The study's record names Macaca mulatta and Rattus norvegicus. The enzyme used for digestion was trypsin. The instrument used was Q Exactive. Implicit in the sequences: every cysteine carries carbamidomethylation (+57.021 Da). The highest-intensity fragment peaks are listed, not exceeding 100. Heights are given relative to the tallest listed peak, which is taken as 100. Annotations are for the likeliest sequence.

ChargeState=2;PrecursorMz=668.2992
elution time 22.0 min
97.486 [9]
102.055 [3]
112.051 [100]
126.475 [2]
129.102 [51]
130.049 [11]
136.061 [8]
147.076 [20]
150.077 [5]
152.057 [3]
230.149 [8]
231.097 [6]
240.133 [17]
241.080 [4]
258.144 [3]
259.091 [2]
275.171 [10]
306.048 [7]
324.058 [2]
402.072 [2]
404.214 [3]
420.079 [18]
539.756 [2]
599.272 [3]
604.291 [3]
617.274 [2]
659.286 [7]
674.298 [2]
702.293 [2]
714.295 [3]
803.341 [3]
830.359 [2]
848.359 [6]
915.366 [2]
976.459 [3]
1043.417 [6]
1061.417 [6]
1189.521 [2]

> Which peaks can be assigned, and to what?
{"a1": 102.06, "y1-NH3": 130.05, "y1": 147.08, "a2": 231.10, "b2-H2O": 241.08, "y2-NH3": 258.14, "b2": 259.09, "y2": 275.17, "y3": 404.21, "b5-H2O": 599.27, "y5": 604.29, "b5": 617.27, "parent-H2O(2+)": 659.29, "y6-NH3": 702.29, "b6-H2O": 714.30, "b7": 803.34, "y7-H2O": 830.36, "y7": 848.36, "b8-NH3": 915.37, "y8": 976.46, "b9-H2O": 1043.42, "b9": 1061.42, "b10": 1189.52}

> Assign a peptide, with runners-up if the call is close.
EETKEDAEEKQ
Posterior probability: 99%

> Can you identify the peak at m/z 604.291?
The annotation at m/z 604.291 is y5, which stands for the last 5 residues (AEEKQ), charge 1+.